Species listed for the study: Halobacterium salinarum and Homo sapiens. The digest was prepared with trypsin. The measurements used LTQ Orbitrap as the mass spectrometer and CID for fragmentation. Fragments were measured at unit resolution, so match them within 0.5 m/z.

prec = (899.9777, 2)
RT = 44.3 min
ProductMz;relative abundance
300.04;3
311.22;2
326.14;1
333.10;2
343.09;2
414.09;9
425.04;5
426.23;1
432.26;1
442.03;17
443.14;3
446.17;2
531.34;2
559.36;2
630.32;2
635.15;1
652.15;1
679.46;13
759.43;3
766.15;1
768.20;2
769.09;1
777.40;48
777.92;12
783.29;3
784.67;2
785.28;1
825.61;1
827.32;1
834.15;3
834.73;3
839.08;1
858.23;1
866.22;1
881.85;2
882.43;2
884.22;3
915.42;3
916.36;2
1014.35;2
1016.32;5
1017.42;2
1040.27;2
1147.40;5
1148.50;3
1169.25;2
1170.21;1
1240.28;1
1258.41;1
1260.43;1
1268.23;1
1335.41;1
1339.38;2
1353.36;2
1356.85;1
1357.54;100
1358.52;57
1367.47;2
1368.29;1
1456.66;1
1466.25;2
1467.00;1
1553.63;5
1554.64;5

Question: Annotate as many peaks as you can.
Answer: {"b3": 343.09, "a4 or y4-18": 414.09, "b4-17": 425.04, "b4-17+i": 426.23, "b4": 442.03, "b4+i": 443.14, "y13^2": 679.46, "y7": 759.43, "y15^2": 777.40, "b7": 783.29, "y16^2": 834.15, "b8": 884.22, "y9": 915.42, "y9+i": 916.36, "y10": 1016.32, "y10+i": 1017.42, "y11": 1147.40, "y11+i": 1148.50, "y13": 1357.54, "y13+i": 1358.52, "b13": 1367.47, "b13+i": 1368.29, "y15": 1553.63, "y15+i": 1554.64}

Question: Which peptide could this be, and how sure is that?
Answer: MNPVPIMTGVEVVVGEK [0.99]